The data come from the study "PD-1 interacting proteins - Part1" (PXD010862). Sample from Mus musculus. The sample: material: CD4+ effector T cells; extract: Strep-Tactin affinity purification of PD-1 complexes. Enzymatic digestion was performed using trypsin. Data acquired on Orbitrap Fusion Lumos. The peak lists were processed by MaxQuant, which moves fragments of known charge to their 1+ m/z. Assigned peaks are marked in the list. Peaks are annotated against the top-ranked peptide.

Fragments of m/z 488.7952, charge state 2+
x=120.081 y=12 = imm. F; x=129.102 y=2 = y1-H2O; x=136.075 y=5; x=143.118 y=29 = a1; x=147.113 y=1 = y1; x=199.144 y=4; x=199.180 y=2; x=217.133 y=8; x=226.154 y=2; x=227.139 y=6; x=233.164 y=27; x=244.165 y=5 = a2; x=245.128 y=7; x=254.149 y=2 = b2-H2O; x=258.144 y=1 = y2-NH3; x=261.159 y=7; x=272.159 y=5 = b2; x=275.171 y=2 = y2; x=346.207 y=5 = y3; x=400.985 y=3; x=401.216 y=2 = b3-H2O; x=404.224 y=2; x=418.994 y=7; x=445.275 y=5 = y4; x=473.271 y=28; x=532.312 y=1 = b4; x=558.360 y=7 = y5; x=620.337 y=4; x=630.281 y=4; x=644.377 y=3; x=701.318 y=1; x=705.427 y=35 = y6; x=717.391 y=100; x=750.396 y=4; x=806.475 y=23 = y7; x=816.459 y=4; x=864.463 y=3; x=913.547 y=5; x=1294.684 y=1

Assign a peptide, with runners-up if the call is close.
(+57.02)-LTFLVAQK
Assignment confidence: 0.85
Close rivals: something else (0.15)

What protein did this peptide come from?
Acetyl-CoA carboxylase 1 (Acaca, Q5SWU9), residues 1326 to 1333.

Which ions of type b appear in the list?
b2 and b4.

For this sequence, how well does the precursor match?
The error is +0.5 ppm relative to the theoretical m/z of 488.7949.